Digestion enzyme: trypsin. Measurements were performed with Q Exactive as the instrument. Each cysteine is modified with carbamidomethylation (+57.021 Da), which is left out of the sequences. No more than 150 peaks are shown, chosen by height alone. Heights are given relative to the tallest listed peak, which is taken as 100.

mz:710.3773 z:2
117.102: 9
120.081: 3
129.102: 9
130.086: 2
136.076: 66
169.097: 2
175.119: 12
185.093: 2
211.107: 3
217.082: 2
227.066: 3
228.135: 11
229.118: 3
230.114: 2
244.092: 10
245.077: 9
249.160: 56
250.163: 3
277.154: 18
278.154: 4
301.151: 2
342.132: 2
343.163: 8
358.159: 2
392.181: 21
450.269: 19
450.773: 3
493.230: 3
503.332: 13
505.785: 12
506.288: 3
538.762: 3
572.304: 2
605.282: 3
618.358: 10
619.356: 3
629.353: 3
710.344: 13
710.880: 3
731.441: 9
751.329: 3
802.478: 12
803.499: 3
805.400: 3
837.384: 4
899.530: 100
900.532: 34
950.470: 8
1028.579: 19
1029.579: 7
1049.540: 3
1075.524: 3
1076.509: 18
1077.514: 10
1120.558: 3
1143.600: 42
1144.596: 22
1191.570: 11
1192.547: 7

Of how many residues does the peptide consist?
12 amino acid residues.

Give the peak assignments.
175.119 → y1 +R
503.332 → y4 +TVK
618.358 → y5 +D
731.441 → y6 +L
802.478 → y7 +A
899.530 → y8 +P
450.269 → y8^2
1028.579 → y9 +E
1143.600 → y10 +D
572.304 → y10^2
277.154 → b2 +YL
392.181 → b3 +D
505.785 → y9-H2O^2
249.160 → a2
169.097 → int(PA)
217.082 → int(DT)
227.066 → int(DE-H2O)
229.118 → int(LD)
245.077 → int(DE)
342.132 → int(DEP)
358.159 → int(LDE)
136.076 → imm. Y
250.163 → a2 13C
450.773 → y8^2 13C
506.288 → y9-H2O^2 13C
619.356 → y5 13C
900.532 → y8 13C
1029.579 → y9 13C
1144.596 → y10 13C

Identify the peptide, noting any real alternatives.
1) YLDEPALDTVKR (0.99)

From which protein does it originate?
Guanosine nucleotide diphosphate dissociation inhibitor (LOC101261051, A0A3Q7HLY0), residues 196 to 207.